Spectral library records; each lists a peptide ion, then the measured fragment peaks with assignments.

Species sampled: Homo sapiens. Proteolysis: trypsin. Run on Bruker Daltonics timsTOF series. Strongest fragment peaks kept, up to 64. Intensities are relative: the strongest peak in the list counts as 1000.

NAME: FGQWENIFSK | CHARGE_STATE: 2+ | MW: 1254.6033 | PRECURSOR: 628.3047
* 270.121 -> 90
* 316.335 -> 46
* 318.151 -> 44
* 333.153 -> 235 b3
* 354.244 -> 48
* 381.211 -> 332 y3
* 411.183 -> 46
* 414.758 -> 50
* 418.694 -> 50
* 422.201 -> 62
* 430.169 -> 106 int. WEN
* 433.276 -> 45
* 452.722 -> 106
* 463.194 -> 45
* 478.189 -> 54
* 491.235 -> 117 a4
* 494.297 -> 104 y4
* 515.254 -> 52
* 517.253 -> 159 y8-H2O^2+
* 517.761 -> 84
* 519.235 -> 106 b4
* 526.266 -> 144 y8^2+
* 526.761 -> 108
* 532.214 -> 44
* 537.730 -> 45
* 540.224 -> 44
* 541.204 -> 83
* 543.210 -> 65
* 543.248 -> 130
* 546.261 -> 48 y9-NH3^2+
* 555.268 -> 51
* 560.758 -> 53
* 589.835 -> 45
* 597.282 -> 47
* 608.339 -> 376 y5
* 619.795 -> 156 p-NH3^2+
* 620.299 -> 179 p-NH3^2+ 13C
* 625.224 -> 45
* 641.622 -> 60
* 653.302 -> 218
* 654.281 -> 129
* 654.342 -> 45
* 719.364 -> 187 y6-H2O
* 720.356 -> 199 y6-NH3
* 737.380 -> 525 y6
* 742.458 -> 73
* 749.354 -> 60
* 760.321 -> 44
* 762.311 -> 75 b6
* 766.393 -> 248
* 823.341 -> 50
* 830.379 -> 93
* 837.429 -> 149
* 858.371 -> 57 b7-NH3
* 888.417 -> 67
* 903.430 -> 238
* 923.455 -> 1000 y7
* 925.452 -> 101
* 965.496 -> 83
* 1051.512 -> 55 y8
* 1052.516 -> 57 y8 13C
* 1056.494 -> 137
* 1091.504 -> 74 b9-H2O
* 1108.535 -> 278 y9
Match confidence: 99%